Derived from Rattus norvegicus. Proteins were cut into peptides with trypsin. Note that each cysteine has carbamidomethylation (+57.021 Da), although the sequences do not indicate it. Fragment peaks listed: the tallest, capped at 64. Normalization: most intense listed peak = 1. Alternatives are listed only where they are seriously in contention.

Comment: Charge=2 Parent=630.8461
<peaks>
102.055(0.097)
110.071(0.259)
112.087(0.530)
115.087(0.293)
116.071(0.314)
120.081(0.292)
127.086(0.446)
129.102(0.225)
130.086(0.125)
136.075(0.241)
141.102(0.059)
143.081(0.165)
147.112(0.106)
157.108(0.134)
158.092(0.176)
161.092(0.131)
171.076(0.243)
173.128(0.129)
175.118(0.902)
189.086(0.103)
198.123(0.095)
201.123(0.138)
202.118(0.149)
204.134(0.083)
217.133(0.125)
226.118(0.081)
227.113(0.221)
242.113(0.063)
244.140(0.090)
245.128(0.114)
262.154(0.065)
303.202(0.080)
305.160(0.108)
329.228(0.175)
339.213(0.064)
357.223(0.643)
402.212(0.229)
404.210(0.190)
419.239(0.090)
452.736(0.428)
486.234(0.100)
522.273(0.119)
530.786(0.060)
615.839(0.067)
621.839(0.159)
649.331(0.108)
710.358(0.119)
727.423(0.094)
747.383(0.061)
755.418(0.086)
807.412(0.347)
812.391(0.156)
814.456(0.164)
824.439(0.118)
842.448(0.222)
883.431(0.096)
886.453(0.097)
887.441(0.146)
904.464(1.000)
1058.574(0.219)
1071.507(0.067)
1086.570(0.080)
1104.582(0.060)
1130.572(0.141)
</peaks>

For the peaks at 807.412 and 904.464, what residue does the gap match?
Gap of 97.052 observed, consistent with residue mass 97.053 for proline (P).

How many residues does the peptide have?
The peptide has 11 residues.

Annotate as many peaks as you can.
175.118 y1 +R | 419.239 y3 +PF | 710.358 y6 +GFS | 807.412 y7 +P | 404.210 y7(2+) | 904.464 y8 +P | 452.736 y8(2+) | 530.786 y9(2+) +R | 201.123 b2 +IS | 357.223 b3 +R | 755.418 b7 | 842.448 b8 +S | 1086.570 b10 +PF | 157.108 y1-H2O | 158.092 y1-NH3 | 305.160 y2-NH3 | 402.212 y3-NH3 | 886.453 y8-H2O | 887.441 y8-NH3 | 522.273 y9-NH3(2+) | 1130.572 y10-NH3 | 339.213 b3-H2O | 824.439 b8-H2O | 173.128 a2 | 329.228 a3 | 727.423 a7 | 814.456 a8 | 1058.574 a10 | 621.839 precursor-H2O(2+) | 217.133 PF-CO internal | 244.140 SR internal | 245.128 PF internal | 486.234 PPGFS internal | 112.087 imm. R-NH3 | 120.081 imm. F

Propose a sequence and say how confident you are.
* ISRPPGFSPFR - 99%

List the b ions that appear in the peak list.
b2, b3, b7, b8 and b10.

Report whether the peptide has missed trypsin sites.
No site was missed.

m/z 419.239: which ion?
The ion observed at m/z 419.239 is y3. It represents the last 3 residues (PFR), charge 1+.

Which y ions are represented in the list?
y1, y3, y6, y7, y8 and y9.